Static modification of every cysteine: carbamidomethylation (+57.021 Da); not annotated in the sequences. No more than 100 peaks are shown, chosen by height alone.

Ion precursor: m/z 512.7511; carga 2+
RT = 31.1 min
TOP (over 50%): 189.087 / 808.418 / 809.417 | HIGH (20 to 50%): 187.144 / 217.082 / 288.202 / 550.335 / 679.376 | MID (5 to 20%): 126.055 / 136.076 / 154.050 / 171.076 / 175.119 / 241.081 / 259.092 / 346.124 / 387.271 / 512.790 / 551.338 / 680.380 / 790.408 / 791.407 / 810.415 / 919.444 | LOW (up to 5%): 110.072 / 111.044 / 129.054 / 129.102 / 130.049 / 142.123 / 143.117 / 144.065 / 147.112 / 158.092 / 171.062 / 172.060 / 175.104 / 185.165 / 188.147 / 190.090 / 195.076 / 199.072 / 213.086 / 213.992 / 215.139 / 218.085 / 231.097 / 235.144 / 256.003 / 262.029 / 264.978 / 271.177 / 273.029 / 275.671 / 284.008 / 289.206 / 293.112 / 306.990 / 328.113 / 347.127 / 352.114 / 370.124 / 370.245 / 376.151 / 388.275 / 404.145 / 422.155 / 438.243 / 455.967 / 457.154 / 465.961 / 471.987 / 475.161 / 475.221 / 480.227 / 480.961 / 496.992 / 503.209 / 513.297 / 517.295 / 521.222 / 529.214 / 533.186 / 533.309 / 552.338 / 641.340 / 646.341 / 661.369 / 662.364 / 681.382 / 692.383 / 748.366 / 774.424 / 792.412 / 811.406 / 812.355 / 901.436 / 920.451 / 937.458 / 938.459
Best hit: SEEEYVIR, 0.99
Modifications: none; Formula: C44H69N11O17; Intensity explained: 79%; Cleavages seen: 7 of 7; Protein match: Rho guanine nucleotide exchange factor 6 (ARHGEF6, Q15052)
Fragment assignments: 175.12 y1+, 288.20 y2+, 387.27 y3+, 550.34 y4+, 275.67 y4++, 679.38 y5+, 808.42 y6+, 937.46 y7+, 217.08 b2+, 346.12 b3+, 158.09 y1-NH3+, 271.18 y2-NH3+, 370.25 y3-NH3+, 533.31 y4-NH3+, 661.37 y5-H2O+, 790.41 y6-H2O+, 919.44 y7-H2O+, 199.07 b2-H2O+, 328.11 b3-H2O+, 457.15 b4-H2O+, 189.09 a2+, 231.10 internal EE-CO, 241.08 internal EE-H2O, 259.09 internal EE, 293.11 internal EY, 404.15 internal EEY-H2O, 422.16 internal EEY, 521.22 internal EEYV, 136.08 imm(Y), 190.09 a2+ iso1, 218.09 b2+ iso1, 289.21 y2+ iso1, 347.13 b3+ iso1, 388.28 y3+ iso1, 551.34 y4+ iso1, 552.34 y4+ iso2, 680.38 y5+ iso1, 681.38 y5+ iso2, 791.41 y6-H2O+ iso1, 792.41 y6-H2O+ iso2, 809.42 y6+ iso1, 810.42 y6+ iso2, 920.45 y7-H2O+ iso1, 938.46 y7+ iso1

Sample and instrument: The sample was obtained from Homo sapiens. The peptide ions were fragmented by HCD.